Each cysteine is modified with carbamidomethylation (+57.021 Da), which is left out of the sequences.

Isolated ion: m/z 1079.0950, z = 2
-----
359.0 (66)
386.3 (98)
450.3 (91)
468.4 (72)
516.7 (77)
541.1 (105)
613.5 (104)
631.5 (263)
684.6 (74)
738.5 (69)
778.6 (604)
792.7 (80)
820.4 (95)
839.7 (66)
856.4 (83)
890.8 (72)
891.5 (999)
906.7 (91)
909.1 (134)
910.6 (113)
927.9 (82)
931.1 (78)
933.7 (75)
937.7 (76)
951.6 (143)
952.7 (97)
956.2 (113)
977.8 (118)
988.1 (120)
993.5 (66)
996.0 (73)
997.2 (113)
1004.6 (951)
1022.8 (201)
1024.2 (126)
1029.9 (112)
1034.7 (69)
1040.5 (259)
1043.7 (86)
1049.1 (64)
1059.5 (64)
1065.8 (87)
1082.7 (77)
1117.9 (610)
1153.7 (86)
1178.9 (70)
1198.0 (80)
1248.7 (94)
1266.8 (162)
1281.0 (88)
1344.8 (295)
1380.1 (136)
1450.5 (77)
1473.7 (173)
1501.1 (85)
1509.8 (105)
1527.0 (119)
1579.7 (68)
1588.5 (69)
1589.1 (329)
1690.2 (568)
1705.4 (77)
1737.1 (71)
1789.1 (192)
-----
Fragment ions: 386.3 (y3-NH3) | 450.3 (b5-H2O) | 468.4 (b5) | 613.5 (y5-H2O) | 631.5 (y5) | 684.6 (b7) | 778.6 (y6) | 891.5 (y7) | 910.6 (b9-NH3) | 951.6 (y16^2) | 1004.6 (y8) | 1022.8 (b10-H2O) | 1034.7 (y18-H2O^2) | 1040.5 (b10) | 1043.7 (y18^2) | 1117.9 (y9) | 1153.7 (b11) | 1248.7 (b12-H2O) | 1266.8 (b12) | 1344.8 (y11) | 1380.1 (b13) | 1509.8 (b14-NH3) | 1527.0 (b14) | 1589.1 (y13) | 1690.2 (y14) | 1737.1 (b16-H2O) | 1789.1 (y15)
Best match: APSIVTDENILLLFDIQQK
Assignment confidence: 99%
Molecular formula: C98H161N23O31; Intensity explained: 68%; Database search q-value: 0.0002; Measured neutral mass: 2156.175 Da; Stretches of unproven order: P2-S3, N9-I10, D15-K19

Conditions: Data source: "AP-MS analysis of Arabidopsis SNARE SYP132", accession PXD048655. Taxon: Arabidopsis thaliana. Sample conditions: material: plasma membrane fraction, GFP-trap co-immunoprecipitate. The protease here was trypsin. Acquired on LTQ Orbitrap Elite with CID. Low-resolution MS/MS; allow 0.5 m/z on fragment masses.